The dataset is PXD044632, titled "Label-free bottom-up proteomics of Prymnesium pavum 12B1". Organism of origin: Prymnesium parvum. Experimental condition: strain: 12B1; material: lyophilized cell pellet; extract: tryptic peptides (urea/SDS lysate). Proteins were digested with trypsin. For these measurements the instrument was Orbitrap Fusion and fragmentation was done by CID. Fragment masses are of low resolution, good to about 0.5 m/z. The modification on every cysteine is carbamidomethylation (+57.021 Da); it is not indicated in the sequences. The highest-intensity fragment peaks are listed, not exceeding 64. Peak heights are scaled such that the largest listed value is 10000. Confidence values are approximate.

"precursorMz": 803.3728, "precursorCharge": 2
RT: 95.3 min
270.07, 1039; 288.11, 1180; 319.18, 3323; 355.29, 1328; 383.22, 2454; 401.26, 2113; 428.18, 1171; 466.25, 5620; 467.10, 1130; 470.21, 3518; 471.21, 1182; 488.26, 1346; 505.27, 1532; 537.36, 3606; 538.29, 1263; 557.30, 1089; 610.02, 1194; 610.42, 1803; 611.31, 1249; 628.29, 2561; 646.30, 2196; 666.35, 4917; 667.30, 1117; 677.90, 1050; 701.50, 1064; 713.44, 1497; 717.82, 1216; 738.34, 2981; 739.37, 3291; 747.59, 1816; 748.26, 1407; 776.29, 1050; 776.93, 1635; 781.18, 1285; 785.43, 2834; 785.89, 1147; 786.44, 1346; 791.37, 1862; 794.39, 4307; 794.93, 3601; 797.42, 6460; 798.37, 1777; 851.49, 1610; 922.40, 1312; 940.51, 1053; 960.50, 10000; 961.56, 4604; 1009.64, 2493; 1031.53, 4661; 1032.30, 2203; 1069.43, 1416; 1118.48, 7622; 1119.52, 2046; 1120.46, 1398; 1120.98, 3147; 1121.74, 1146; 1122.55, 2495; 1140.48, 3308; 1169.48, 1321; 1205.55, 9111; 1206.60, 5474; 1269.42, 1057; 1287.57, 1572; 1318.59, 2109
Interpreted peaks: {"319.18": "y3", "466.25": "y4", "537.36": "y5", "666.35": "y6", "797.42": "y7", "960.50": "y8", "1031.53": "y9", "1118.48": "y10", "1205.55": "y11", "1318.59": "y12", "288.11": "b3", "401.26": "b4", "488.26": "b5", "646.30": "b7", "940.51": "b9", "1069.43": "b10", "1140.48": "b11", "1287.57": "b12", "270.07": "b3-H2O", "383.22": "b4-H2O", "470.21": "b5-H2O", "557.30": "b6-H2O", "628.29": "b7-H2O", "791.37": "b8-H2O", "922.40": "b9-H2O", "1122.55": "b11-H2O", "794.39": "parent-H2O++", "467.10": "y4 isotope", "471.21": "b5-H2O isotope", "538.29": "y5 isotope", "667.30": "y6 isotope", "798.37": "y7 isotope", "961.56": "y8 isotope", "1119.52": "y10 isotope", "1206.60": "y11 isotope"}
Ranking:
1. ESALSSAYMEAFTAK [0.99]
Molecular formula: C70H108N16O25S
Theoretical neutral mass: 1604.7392 Da
Precursor error: -5.1 ppm
Explained intensity: 69%
Backbone bonds with an ion: 10 of 14
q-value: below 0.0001
Source protein: Histidine kinase/HSP90-like ATPase domain-containing protein (AB1Y20_009262, A0AB34K0Z7)
Position in protein: 482-496
Neutral mass: 1604.731 Da